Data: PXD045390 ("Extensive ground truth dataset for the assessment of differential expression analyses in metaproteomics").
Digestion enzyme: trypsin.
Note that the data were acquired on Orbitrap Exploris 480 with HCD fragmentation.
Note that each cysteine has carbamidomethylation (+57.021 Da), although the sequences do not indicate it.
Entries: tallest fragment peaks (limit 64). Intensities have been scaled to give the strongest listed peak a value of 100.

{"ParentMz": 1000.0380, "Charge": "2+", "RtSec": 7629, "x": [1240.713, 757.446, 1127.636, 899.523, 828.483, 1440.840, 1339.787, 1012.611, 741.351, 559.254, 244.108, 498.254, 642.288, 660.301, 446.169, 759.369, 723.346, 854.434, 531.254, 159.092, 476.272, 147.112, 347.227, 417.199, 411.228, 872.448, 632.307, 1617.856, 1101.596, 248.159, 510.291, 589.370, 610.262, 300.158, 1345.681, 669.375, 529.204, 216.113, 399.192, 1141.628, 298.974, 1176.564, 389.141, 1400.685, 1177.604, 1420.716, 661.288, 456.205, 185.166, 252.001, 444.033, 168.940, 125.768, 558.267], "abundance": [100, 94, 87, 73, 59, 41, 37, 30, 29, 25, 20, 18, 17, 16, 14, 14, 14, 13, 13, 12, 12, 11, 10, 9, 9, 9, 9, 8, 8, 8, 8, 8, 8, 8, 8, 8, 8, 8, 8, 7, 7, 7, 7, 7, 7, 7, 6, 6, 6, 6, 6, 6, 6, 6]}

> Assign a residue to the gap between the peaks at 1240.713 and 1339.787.
That is a gap of 99.074, so it matches valine (V) (residue mass 99.068).

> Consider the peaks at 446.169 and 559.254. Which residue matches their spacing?
The step is 113.085; leucine or isoleucine (L/I) has residue mass 113.084 and matches it.

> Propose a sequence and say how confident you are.
GWSDLTVLDIAAPALEVTK - 99%

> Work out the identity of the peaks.
147.112 → y1+
159.092 → imm. W
216.113 → a2+
244.108 → b2+
248.159 → y2+
300.158 → internal-DIA
347.227 → y3+
417.199 → internal-SDLT
446.169 → b4+
476.272 → y4+
510.291 → internal-PALEV
531.254 → a5+
559.254 → b5+
632.307 → a6+
642.288 → b6-H2O+
660.301 → b6+
741.351 → b7-H2O+
757.446 → y7+
759.369 → b7+
828.483 → y8+
854.434 → b8-H2O+
872.448 → b8+
899.523 → y9+
1012.611 → y10+
1127.636 → y11+
1240.713 → y12+
1339.787 → y13+
1440.840 → y14+